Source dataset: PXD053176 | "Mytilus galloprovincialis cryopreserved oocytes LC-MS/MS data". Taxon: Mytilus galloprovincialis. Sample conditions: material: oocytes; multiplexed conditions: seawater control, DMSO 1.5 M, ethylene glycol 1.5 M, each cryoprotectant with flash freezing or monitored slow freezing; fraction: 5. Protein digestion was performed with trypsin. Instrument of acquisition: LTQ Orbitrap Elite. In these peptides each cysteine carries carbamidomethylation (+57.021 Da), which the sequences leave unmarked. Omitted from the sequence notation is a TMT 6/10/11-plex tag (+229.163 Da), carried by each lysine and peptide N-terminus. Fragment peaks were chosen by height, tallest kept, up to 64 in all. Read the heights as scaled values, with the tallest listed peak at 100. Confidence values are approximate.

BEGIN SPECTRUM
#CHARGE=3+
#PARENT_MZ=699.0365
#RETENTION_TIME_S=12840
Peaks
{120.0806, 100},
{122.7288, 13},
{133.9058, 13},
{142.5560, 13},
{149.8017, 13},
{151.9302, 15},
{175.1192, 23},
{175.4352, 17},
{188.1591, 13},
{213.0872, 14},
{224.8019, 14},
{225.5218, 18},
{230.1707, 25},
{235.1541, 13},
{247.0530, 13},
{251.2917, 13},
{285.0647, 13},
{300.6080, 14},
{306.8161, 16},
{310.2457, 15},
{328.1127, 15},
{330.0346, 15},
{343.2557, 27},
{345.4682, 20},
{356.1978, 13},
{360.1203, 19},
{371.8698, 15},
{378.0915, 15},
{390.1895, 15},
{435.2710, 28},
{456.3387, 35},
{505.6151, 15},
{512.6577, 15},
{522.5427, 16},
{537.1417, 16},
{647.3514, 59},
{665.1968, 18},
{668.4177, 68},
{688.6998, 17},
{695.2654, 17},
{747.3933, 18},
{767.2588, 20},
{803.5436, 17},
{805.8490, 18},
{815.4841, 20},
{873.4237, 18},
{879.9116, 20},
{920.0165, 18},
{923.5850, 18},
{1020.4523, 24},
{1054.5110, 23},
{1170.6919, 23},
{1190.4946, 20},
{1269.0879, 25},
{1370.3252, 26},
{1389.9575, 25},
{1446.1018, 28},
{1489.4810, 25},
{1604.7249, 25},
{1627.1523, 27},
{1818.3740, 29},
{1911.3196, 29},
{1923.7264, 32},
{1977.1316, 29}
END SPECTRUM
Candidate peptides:
1. LLPDFFLEEDPDFLR	99%
Modifications: only the fixed ones; Monoisotopic mass: 2094.0876 Da; Precursor error: +0.0 ppm; Share of listed intensity explained: 29%; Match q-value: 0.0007; Protein match: Hydroxysteroid dehydrogenase-like protein 2 (MGAL_10B011465, A0A8B6BVE0); Protein positions: 271-285; Measured neutral mass: 2094.088 Da; Residues whose order the peaks leave open: P3-D4, F6-D10, P11-D12, F13-L14
Peak assignments: 120.0806 is imm(F); 668.4177 is b4+; 647.3514 is y5+; 456.3387 is b2+; 435.2710 is y3+; 343.2557 is b1+; 230.1707 is tag ion; 175.1192 is y1+; 815.4841 is b5+; 328.1127 is int(DPD)